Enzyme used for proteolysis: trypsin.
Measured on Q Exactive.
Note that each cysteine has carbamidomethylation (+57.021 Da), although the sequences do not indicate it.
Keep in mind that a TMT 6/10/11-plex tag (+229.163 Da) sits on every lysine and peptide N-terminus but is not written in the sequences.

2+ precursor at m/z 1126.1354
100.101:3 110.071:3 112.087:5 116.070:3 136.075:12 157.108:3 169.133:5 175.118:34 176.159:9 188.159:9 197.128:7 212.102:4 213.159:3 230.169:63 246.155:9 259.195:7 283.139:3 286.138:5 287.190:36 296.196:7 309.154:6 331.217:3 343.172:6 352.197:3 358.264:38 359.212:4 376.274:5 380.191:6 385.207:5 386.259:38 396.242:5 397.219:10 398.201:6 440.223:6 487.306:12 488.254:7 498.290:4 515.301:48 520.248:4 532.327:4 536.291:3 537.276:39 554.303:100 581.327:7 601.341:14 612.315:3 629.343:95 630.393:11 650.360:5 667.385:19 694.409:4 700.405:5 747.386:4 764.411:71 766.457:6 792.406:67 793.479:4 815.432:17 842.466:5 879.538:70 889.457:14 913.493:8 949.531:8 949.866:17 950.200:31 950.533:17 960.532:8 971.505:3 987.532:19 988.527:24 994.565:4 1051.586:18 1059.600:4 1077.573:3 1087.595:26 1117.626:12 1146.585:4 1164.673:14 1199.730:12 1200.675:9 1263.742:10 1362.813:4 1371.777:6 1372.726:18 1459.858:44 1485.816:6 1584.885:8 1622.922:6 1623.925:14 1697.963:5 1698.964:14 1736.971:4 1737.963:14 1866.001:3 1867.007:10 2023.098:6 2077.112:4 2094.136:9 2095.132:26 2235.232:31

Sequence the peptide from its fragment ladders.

Precursor m/z 1126.1354 at 2+ works out to 2250.256 Da neutral mass.

y series, read from the C-terminus, starting from water plus a proton (19.018):
y1 175.118: +156.100 = R
y2 246.155: +71.037 = A
y(n) 554.303: +308.148 = a gap, left open
y(n) 667.385: +113.082 = L/I
y(n) 766.457: +99.072 = V
y(n) 879.538: +113.081 = L/I
y(n) 994.565: +115.027 = D
y(n) 1051.586: +57.021 = G
y(n) 1164.673: +113.087 = L/I
y(n) 1263.742: +99.069 = V
y(n) 1362.813: +99.071 = V
y(n) 1459.858: +97.045 = P
y(n) 1622.922: +163.064 = Y
y(n) 1736.971: +114.049 = N
y(n) 1866.001: +129.030 = E
The last y ion falls 385.26 short of MH+, which corresponds to perhaps R, or G + V, after taking off the terminal +229.16 (order unknown)

The b ladder begins at 1.007 (a proton) and is read from the N-terminus:
b1 287.190: +286.183 = G with the terminal +229.16
b2 386.259: +99.069 = V
b3 515.301: +129.042 = E
b4 629.343: +114.042 = N
b5 792.406: +163.063 = Y
b6 889.457: +97.051 = P
b7 988.527: +99.070 = V
b8 1087.595: +99.068 = V
b9 1200.675: +113.080 = L/I
b11 1372.726: +172.051 = perhaps D + G (order unknown)
b12 1485.816: +113.090 = L/I
b13 1584.885: +99.069 = V
b14 1697.963: +113.078 = L/I

Result: GVENYPVVLGDLVL(308.148 Da)AR, incomplete where a mass is shown. I and L are not distinguished.

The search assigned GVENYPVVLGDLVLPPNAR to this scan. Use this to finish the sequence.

- PPN: calculated 308.148, observed 308.148
Total: 2250.258 Da calculated, 2250.256 Da from the precursor.

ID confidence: almost certain, 99%
Marked peaks:
mz,ion
554.303,y5
629.343,b4
764.411,a5
879.538,y8
792.406,b5
230.169,cleaved tag
515.301,b3
1459.858,y14
537.276,y5-NH3
358.264,a2
386.259,b2
287.190,b1
175.118,y1
1087.595,b8
988.527,b7
667.385,y6
1372.726,b11
1051.586,y10
1164.673,y11
889.457,b6
1117.626,prec-NH3^2
487.306,a3
136.075,imm Y
1263.742,y12
1200.675,b9
246.155,y2
960.532,a7
1584.885,b13
296.196,int PVV
259.195,a1
197.128,int PV
581.327,int PVVLGD
380.191,int PPNA
440.223,y4-NH3
343.172,y3-NH3
1485.816,b12
1622.922,y15
309.154,int PPN
766.457,y7
1697.963,b14
169.133,int PV-CO
286.138,int LGD
650.360,y6-NH3
112.087,imm R-NH3
385.207,int VLGD
994.565,y9
1736.971,y16
1362.813,y13
212.102,int PN
1059.600,a8
283.139,int PNA
971.505,b7-NH3
612.315,b4-NH3
1866.001,y17
157.108,y1-H2O
213.159,int VL